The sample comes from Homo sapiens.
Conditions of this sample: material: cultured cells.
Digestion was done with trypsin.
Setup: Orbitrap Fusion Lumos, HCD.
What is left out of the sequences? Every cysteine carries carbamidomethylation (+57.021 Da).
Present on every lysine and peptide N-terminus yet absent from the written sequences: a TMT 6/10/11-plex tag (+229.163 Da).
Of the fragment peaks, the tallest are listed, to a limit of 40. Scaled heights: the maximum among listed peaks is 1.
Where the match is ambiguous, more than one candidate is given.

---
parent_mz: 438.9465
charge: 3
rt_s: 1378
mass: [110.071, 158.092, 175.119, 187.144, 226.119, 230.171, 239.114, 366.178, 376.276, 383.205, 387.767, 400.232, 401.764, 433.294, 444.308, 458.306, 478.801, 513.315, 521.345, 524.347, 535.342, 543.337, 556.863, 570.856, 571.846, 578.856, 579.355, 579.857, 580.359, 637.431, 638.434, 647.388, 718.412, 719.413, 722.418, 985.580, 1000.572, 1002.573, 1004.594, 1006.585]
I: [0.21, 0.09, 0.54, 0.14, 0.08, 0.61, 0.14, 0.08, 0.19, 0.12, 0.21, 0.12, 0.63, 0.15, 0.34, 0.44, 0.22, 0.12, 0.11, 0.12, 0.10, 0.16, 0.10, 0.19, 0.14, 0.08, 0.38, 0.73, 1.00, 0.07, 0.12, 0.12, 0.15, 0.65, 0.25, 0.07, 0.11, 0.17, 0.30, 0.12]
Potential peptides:
1. SQKLPQR (confidence 80%)
2. something else (confidence 20%)
Assigned peaks:
* 158.092 = y1-NH3
* 175.119 = y1
* 230.171 = intact tag
* 383.205 = y3-NH3
* 400.232 = y3
* 401.764 = b3++
* 458.306 = b4++
* 513.315 = y4
* 570.856 = b6++